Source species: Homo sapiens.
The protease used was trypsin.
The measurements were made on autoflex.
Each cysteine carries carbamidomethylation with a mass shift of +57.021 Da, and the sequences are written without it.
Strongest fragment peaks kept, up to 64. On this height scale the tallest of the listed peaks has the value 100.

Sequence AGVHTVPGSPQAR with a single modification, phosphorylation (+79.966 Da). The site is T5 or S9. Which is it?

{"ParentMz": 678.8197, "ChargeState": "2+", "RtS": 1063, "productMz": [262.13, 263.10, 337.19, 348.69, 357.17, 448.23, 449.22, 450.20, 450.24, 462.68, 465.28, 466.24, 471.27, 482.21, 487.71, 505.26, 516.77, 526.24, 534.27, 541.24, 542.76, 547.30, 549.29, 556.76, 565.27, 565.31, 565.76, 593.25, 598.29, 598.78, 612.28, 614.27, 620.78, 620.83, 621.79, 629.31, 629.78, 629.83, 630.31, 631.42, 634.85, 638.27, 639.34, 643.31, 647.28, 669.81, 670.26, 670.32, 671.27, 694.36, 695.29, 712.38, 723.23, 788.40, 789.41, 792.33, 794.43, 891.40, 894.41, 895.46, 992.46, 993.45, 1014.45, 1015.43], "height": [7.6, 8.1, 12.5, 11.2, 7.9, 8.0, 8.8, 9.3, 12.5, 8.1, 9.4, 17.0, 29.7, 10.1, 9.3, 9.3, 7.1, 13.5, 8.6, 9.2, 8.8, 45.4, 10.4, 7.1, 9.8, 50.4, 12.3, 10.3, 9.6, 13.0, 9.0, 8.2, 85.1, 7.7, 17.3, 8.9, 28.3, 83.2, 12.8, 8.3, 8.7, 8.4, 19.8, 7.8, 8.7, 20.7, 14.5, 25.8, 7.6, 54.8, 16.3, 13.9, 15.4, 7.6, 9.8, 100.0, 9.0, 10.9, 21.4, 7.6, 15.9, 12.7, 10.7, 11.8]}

It is on S9, making the peptide AGVHTVPGS[+79.9663]PQAR. It is S9, and not T5, that fits b5 at 466.24, b6 at 565.31 and y7 at 792.33.

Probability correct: 0.99
Fragment ions: y4 = 471.27 | y5 +S[+79.9663] = 638.27 | y6 +G = 695.29 | y7 +P = 792.33 | y8 +V = 891.40 | y9 +T = 992.46 | y10^2 +H = 565.27 | y12^2 +GV = 643.31 | b5 = 466.24 | b6 +V = 565.31 | y7-H3PO4 = 694.36 | b5-H2O = 448.23 | b6-H2O = 547.30 | b9-H3PO4 = 788.40 | precursor-H3PO4^2 = 629.83 | precursor-H2O^2 = 669.81 | precursor-NH3^2 = 670.32